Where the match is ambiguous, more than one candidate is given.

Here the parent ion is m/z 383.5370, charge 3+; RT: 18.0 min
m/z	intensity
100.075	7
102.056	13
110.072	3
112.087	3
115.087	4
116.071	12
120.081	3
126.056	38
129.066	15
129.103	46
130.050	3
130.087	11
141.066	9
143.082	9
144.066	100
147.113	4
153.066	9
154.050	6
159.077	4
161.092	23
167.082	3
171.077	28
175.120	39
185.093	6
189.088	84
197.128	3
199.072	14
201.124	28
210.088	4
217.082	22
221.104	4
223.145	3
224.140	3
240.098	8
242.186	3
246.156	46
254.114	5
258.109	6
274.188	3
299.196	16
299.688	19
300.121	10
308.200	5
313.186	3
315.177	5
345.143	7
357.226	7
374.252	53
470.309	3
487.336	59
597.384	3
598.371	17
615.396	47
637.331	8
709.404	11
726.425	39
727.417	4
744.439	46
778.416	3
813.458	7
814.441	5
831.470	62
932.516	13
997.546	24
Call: DTTSEQLKAR
Certainty: 99%
Modifications: none
Chemical formula: C46H81N15O19
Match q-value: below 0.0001
Observed mass: 1147.589 Da
Peak annotations: 102.06 imm E, 112.09 imm R-NH3, 175.12 y1, 189.09 a2, 199.07 b2-H2O, 217.08 b2, 240.10 internal-EQ-H2O, 242.19 internal-LK, 246.16 y2, 258.11 internal-EQ, 299.69 y5-NH3++, 300.12 b3-H2O, 308.20 y5++, 345.14 internal-SEQ, 357.23 y3-NH3, 374.25 y3, 470.31 y4-NH3, 487.34 y4, 598.37 y5-NH3, 615.40 y5, 726.43 y6-H2O, 727.42 y6-NH3, 744.44 y6, 813.46 y7-H2O, 814.44 y7-NH3, 831.47 y7, 932.52 y8

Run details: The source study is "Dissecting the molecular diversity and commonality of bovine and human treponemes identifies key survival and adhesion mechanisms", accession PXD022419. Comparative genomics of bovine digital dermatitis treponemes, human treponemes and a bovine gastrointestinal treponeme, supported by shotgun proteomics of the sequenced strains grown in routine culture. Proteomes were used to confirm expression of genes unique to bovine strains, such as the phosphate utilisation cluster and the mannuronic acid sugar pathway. Conditions of this sample: material: cell pellet. The enzyme used for digestion was trypsin. For these measurements the instrument was Q Exactive.